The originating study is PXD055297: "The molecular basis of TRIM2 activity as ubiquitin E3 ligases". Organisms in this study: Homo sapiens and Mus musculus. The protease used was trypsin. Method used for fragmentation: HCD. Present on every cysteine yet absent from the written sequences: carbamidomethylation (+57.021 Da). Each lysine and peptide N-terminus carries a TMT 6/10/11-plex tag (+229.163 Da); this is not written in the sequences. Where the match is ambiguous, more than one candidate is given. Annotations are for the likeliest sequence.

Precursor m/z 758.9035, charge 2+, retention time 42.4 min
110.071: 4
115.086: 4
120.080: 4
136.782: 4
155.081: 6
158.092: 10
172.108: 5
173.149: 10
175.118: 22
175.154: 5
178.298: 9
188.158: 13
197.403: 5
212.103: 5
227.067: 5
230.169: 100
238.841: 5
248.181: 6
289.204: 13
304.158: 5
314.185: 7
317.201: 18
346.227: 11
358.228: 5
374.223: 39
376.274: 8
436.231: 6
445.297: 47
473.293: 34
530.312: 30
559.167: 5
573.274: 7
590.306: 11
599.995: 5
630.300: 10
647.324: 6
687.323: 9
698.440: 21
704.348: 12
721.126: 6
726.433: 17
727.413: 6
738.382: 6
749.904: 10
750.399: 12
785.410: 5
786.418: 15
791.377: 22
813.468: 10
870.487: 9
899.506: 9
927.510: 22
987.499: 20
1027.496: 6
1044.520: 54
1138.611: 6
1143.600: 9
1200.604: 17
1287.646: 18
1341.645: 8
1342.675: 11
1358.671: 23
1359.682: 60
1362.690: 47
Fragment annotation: y1 +R = 175.118 | y4 +GFG = 436.231 | y6 +PG = 590.306 | y7 +G = 647.324 | y8 +G = 704.348 | y9 +S = 791.377 | y11 +PV = 987.499 | y12 +G = 1044.520 | y13 +V = 1143.600 | y14 +G = 1200.604 | b1 +S = 317.201 | b2 +G = 374.223 | b3 +V = 473.293 | b4 +G = 530.312 | b6 +PV = 726.433 | b7 +S = 813.468 | b8 +G = 870.487 | b9 +G = 927.510 | b12 +PGG = 1138.611 | b14 +FG = 1342.675 | y1-NH3 = 158.092 | y6-NH3 = 573.274 | y7-NH3 = 630.300 | y8-NH3 = 687.323 | y12-NH3 = 1027.496 | a1 = 289.204 | a2 = 346.227 | a3 = 445.297 | a6 = 698.440 | p-H2O^2 = 749.904 | p-NH3^2 = 750.399 | int GP = 155.081 | int GGP = 212.103 | F immonium = 120.080 | whole tag = 230.169
Rank 1: SGVGPVSGGPGGFGR
Certainty: confident
Lower-ranked matches: -
Mass error: -4.8 ppm
Share of listed intensity explained: 67%
Cleavages seen: 11 of 14
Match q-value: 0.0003
Neutral mass: 1515.792 Da
Peptide ends: one end was not made by the enzyme
Stretches of unproven order: P5-V6, P10-G11, F13-G14